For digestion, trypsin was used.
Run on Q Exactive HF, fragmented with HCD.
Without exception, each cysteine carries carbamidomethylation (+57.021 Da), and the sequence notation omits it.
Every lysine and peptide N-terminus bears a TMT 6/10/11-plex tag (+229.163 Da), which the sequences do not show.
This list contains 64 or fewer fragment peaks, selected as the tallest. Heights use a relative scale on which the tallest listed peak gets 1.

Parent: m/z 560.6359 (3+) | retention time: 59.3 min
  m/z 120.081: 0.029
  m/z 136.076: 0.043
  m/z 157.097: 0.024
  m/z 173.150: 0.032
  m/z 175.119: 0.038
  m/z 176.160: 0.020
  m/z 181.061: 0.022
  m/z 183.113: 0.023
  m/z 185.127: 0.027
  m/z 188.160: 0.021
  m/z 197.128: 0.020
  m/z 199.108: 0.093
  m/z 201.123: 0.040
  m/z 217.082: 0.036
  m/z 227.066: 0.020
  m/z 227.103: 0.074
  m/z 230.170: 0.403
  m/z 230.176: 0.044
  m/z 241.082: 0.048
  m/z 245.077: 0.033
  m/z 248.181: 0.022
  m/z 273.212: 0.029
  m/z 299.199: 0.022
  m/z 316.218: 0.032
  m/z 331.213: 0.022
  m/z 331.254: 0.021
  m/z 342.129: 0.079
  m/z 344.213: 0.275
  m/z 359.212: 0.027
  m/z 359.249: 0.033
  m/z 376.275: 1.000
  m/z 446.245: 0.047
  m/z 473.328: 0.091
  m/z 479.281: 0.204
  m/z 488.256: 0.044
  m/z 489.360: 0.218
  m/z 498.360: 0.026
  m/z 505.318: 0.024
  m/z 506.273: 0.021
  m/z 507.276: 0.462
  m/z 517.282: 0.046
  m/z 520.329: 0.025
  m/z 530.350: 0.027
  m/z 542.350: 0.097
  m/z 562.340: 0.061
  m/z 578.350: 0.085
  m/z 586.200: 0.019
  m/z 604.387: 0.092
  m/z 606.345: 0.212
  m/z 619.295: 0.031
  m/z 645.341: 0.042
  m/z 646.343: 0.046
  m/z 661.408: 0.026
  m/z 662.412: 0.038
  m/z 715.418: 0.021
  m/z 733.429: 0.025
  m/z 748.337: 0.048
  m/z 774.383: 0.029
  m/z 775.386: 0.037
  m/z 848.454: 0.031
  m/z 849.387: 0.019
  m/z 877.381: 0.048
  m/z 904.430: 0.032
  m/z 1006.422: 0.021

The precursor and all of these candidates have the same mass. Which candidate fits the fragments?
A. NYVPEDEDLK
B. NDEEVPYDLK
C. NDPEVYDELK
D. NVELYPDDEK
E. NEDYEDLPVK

Option A, NYVPEDEDLK.

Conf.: 99%
Fragment ions:
ion	m/z
y1	376.275
b2	507.276
tag ion	230.170
b1	344.213
y2	489.360
b3	606.345
a2	479.281
internal PE-CO	199.108
y3	604.387
a3	578.350
internal PED	342.129
internal PE	227.103
Imm-Y	136.076
internal ED-CO	217.082
internal ED	245.077
y1-NH3	359.249
a1	316.218
y5	848.454
y4	733.429
y4-H2O	715.418
internal VP	197.128
internal ED-H2O	227.066
internal PEDED	586.200
Another precursor seems to contribute: SEAQEEIGDLK, 3+, precursor 559.64. Ions: b2 446.245, b3 517.282, b4 645.341, y4 661.408, b5 774.383